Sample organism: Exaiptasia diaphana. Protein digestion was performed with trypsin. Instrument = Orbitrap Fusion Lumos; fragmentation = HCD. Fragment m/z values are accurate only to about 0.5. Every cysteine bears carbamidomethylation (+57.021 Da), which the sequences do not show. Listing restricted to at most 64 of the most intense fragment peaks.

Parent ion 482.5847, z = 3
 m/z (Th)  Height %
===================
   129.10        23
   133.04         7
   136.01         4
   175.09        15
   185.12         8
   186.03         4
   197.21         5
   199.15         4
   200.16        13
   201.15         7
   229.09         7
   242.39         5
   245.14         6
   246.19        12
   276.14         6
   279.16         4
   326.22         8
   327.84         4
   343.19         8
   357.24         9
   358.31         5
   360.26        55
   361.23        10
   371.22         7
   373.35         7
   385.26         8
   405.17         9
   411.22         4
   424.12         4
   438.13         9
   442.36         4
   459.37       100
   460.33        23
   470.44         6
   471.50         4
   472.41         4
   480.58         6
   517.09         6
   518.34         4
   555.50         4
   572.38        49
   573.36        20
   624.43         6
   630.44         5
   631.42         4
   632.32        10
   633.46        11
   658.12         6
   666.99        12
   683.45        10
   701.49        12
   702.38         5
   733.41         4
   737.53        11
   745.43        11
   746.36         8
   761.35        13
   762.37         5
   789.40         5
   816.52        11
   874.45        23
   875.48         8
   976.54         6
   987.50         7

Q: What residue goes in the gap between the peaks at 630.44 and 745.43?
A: With a residue mass of 115.03, aspartate (D) matches the gap of 114.99.

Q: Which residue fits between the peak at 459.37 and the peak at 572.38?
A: Delta = 113.01; match: leucine or isoleucine (L/I) (residue mass 113.08).

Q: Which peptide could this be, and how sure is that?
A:
  IKDLCDELVNAR (0.99)

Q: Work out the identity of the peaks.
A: 459.37 (y4), 360.26 (y3), 572.38 (y5), 460.33 (y4 13C), 874.45 (b7), 573.36 (y5 13C), 175.09 (y1), 666.99 (y11(2+)), 701.49 (y6), 246.19 (y2), 745.43 (b6), 816.52 (y7), 683.45 (y6-H2O), 361.23 (y3 13C), 438.13 (b7(2+)), 357.24 (b3), 875.48 (b7 13C), 343.19 (y3-NH3), 373.35 (b6(2+)), 987.50 (b8), 976.54 (y8), 470.44 (b4), 630.44 (b5), 702.38 (y6 13C)

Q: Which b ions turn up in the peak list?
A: b3, b4, b5, b6, b7 and b8.

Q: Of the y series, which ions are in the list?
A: y1, y2, y3, y4, y5, y6, y7, y8 and y11.

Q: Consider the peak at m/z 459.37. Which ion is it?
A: The ion observed at m/z 459.37 is y4. It represents the last 4 residues (VNAR), charge 1+.